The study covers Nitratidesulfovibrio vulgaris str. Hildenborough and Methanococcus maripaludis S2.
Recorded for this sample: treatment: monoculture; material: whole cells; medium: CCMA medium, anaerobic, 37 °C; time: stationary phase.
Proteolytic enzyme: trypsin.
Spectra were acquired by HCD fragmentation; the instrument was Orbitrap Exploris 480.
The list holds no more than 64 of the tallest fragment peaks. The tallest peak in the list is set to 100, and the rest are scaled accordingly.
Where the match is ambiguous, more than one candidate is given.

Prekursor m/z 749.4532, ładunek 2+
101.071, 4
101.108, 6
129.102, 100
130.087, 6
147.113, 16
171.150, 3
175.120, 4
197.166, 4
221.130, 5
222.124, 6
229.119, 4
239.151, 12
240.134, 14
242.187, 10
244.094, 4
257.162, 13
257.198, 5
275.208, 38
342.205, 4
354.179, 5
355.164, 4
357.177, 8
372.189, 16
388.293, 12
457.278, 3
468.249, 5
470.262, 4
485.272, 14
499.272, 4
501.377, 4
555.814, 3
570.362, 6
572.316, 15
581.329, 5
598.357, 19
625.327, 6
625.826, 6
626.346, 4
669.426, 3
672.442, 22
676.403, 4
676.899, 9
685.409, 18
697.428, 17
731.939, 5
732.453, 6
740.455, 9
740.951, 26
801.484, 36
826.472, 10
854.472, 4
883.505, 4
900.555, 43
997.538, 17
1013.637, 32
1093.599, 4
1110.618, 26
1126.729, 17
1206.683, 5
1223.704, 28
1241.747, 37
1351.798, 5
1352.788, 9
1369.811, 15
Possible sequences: {"KQDLLVEGNIIKK": "99%"}
Modifications: none
Elemental formula: C67H120N18O20
Monoisotopic mass: 1496.8926 Da
Precursor mass error: -0.5 ppm
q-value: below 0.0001
Protein's organism: Methanococcus maripaludis
Neutral mass: 1496.892 Da
Order not fixed by the main ion series: G8-N9
Labelled peaks:
101.071	imm. Q
101.108	a1
129.102	y1-18
130.087	y1-17
147.113	y1
229.119	internal-DL
239.151	b2-18
240.134	b2-17
242.187	internal-IK
244.094	internal-QD
257.162	b2
257.198	y2-18
275.208	y2
342.205	internal-DLL
354.179	b3-18
355.164	b3-17
357.177	internal-QDL
372.189	b3
388.293	y3
457.278	a4
468.249	b4-17
470.262	internal-QDLL
485.272	b4
499.272	b9^2
501.377	y4
555.814	b10^2
570.362	a5
581.329	b5-17
598.357	b5
672.442	y6
676.403	b12^2
676.899	y12-17^2
685.409	y12^2
697.428	b6
740.455	precursor-18^2
801.484	y7
826.472	b7
900.555	y8
997.538	b9
1013.637	y9
1093.599	b10-17
1110.618	b10
1126.729	y10
1206.683	b11-17
1223.704	b11
1241.747	y11
1351.798	b12
1352.788	y12-17
1369.811	y12